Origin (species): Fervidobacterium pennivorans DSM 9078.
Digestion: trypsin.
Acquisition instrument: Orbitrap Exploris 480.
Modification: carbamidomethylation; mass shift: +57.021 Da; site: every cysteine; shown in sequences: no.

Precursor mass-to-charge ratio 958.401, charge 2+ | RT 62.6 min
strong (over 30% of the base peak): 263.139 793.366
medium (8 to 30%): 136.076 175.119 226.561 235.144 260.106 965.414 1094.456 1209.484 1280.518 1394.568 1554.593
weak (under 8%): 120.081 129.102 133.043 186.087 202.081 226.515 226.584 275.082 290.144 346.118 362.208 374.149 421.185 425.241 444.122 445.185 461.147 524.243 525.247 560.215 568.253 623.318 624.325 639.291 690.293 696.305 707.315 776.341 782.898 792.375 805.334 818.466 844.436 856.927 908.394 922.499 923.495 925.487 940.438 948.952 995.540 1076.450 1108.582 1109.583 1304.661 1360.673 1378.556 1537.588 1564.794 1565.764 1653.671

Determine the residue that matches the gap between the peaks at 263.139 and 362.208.
The difference is 99.069, which corresponds to valine (V), residue mass 99.068.

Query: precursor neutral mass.
1914.787 Da. Working: subtract the proton mass 1.00728 from the m/z, then multiply by 2.

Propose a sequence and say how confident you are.
YVVCNADEGDPGAFMN(+0.98)R
Confidence in the match: firm, 99%

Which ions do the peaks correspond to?
120.081 = immonium F | 133.043 = immonium C(cam) | 136.076 = immonium Y | 175.119 = y(1) | 186.087 = internal-NA | 235.144 = a(2) | 260.106 = internal-VC | 263.139 = b(2) | 275.082 = internal-CN | 290.144 = y(2) | 346.118 = internal-CNA | 362.208 = b(3) | 374.149 = internal-VCN | 421.185 = y(3) | 445.185 = internal-VCNA | 461.147 = internal-CNAD | 568.253 = y(4) | 639.291 = y(5) | 690.293 = b(6)-NH3 | 696.305 = y(6) | 707.315 = b(6) | 776.341 = y(7)-NH3 | 793.366 = y(7) | 908.394 = y(8) | 965.414 = y(9) | 1076.450 = y(10)-H2O | 1094.456 = y(10) | 1209.484 = y(11) | 1280.518 = y(12) | 1394.568 = y(13) | 1537.588 = y(14)-NH3 | 1554.593 = y(14) | 1653.671 = y(15)

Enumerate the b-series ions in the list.
b2, b3 and b6.

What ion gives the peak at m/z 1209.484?
Peak m/z 1209.484 -> y(11): the last 11 residues (DEGDPGAFMNR), charge 1+.

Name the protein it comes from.
NADH:ubiquinone oxidoreductase, NADH-binding (51 kD) subunit (Ferpe_0861, H9UBT2), residues 227 to 243.